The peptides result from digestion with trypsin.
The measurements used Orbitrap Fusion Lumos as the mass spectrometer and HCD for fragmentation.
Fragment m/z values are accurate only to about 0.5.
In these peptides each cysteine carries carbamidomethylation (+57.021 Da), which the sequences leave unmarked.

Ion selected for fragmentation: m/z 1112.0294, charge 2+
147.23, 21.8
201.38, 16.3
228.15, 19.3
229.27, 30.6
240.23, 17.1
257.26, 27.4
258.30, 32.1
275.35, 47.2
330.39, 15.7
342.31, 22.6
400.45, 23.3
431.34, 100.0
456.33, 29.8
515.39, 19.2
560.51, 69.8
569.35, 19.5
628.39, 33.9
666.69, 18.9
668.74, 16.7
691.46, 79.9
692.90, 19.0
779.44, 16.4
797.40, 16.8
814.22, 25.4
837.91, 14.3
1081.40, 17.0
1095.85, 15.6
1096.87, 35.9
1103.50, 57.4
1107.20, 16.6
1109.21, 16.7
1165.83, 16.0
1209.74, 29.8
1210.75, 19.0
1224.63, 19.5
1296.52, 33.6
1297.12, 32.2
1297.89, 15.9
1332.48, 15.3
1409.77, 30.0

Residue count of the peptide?
Residues: 20.

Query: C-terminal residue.
K = lysine.

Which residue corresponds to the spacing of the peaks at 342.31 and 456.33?
The match is asparagine (N): gap 114.02, residue mass 114.04.

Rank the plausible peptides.
- IDINGDGELSLEEFMEGVQK (99%)

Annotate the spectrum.
  431.34 y_4
  691.46 y_6
  560.51 y_5
  1103.50 parent-H2O^2
  275.35 y_2
  628.39 b_6
  229.27 b_2
  1409.77 y_12
  456.33 b_4
  1209.74 y_10
  257.26 y_2-H2O
  342.31 b_3
  147.23 y_1
  1210.75 y_10 isotope
  797.40 b_8-NH3

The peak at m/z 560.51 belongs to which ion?
At m/z 560.51: y_5, corresponding to the last 5 residues (EGVQK), charge 1+.